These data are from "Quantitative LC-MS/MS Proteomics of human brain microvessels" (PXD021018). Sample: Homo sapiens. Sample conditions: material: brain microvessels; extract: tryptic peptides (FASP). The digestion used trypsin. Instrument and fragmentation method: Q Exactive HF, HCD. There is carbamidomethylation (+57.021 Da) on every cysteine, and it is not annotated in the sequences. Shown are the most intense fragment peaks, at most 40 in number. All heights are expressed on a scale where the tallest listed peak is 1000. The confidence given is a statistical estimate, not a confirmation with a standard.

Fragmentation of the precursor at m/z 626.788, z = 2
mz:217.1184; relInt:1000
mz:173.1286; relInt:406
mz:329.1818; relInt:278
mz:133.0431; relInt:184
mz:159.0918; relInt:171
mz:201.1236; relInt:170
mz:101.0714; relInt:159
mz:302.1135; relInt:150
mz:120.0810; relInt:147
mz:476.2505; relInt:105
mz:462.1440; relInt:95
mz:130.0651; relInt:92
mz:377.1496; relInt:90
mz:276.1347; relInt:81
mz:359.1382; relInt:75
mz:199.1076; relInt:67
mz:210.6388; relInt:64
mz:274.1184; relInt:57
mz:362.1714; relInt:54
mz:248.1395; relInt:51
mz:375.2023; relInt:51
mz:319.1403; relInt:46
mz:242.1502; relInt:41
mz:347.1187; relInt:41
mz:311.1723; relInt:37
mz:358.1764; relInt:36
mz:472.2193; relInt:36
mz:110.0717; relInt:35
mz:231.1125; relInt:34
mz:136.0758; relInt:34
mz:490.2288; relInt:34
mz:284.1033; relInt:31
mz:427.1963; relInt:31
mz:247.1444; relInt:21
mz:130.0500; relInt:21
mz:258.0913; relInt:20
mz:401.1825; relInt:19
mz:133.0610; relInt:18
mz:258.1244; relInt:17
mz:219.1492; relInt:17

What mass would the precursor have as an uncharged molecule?
1251.561 Da = 2 × (m/z − 1.00728).

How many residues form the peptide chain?
10 amino acid residues.

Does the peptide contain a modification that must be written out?
No reportable modification.

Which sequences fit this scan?
SIQFVDWCPT
Est. probability: 99%

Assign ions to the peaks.
101.0714 immonium Q; 120.0810 immonium F; 133.0431 immonium C(cam); 159.0918 immonium W; 173.1286 a(2)+; 199.1076 y(2)-H2O+; 201.1236 b(2)+; 217.1184 y(2)+; 219.1492 internal FV-CO; 242.1502 internal IQ; 247.1444 internal FV; 248.1395 internal QF-CO; 258.0913 internal CP; 274.1184 internal DW-CO; 276.1347 internal QF; 302.1135 internal DW; 311.1723 b(3)-H2O+; 329.1818 b(3)+; 347.1187 internal WC; 359.1382 y(3)-H2O+; 362.1714 internal FVD; 375.2023 internal QFV; 377.1496 y(3)+; 401.1825 internal VDW; 462.1440 internal DWC; 476.2505 b(4)+; 490.2288 internal QFVD

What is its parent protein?
Tubulin alpha-1B chain (TUBA1B, P68363), residues 340 to 349 (other genes whose proteins hold it: 1).

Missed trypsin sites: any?
No missed sites.

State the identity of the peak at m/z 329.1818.
Ion b(3)+ is the peak at m/z 329.1818: the first 3 residues (SIQ), charge 1+.

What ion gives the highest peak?
m/z 217.1184 is labelled y(2)+, which refers to the last 2 residues (PT), charge 1+.